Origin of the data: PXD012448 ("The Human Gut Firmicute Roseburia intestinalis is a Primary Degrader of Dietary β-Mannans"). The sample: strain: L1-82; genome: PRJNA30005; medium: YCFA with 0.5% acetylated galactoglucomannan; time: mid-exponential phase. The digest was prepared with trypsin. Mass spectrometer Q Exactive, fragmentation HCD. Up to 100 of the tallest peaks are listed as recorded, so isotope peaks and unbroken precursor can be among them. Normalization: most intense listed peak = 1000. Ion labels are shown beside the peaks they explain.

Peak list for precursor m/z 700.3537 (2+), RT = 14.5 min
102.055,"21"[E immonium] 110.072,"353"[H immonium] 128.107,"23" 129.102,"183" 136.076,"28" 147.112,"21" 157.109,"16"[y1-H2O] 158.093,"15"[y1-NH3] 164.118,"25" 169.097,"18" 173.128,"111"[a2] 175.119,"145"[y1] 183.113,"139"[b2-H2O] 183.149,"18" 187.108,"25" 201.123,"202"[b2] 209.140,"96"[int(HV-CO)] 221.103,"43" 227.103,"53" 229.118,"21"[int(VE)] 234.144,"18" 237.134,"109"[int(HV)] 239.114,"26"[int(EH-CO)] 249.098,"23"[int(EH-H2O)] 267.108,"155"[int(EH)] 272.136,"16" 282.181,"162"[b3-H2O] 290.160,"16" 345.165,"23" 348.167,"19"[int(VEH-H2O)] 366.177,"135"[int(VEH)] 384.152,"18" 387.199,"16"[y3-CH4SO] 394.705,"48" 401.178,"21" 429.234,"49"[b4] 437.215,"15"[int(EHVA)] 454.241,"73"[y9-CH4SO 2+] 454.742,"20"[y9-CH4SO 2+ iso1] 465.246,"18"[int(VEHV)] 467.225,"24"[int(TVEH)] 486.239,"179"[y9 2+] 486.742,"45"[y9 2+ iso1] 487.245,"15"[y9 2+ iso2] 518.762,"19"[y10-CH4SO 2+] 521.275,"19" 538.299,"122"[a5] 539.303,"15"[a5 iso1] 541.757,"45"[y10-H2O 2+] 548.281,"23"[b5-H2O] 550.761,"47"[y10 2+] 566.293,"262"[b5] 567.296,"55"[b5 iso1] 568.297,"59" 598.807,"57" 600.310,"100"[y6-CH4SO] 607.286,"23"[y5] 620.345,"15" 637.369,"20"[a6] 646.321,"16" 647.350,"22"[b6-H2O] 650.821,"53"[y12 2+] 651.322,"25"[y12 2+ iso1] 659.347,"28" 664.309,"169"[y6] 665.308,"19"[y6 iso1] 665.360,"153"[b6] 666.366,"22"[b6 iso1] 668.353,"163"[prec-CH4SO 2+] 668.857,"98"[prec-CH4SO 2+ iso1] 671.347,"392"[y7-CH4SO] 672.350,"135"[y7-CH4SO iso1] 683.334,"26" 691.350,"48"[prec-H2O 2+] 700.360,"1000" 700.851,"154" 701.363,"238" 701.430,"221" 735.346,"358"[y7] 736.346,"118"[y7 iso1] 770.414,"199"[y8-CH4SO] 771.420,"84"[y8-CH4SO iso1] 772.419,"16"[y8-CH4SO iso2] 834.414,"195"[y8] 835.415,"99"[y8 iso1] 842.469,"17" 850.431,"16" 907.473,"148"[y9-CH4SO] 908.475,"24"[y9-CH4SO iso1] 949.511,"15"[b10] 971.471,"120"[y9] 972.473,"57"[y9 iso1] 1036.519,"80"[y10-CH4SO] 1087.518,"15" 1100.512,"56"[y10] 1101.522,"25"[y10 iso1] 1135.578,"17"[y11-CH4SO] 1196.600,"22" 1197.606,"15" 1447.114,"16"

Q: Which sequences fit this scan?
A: VTVEHVAGGVM[+15.9949]ER, 0.99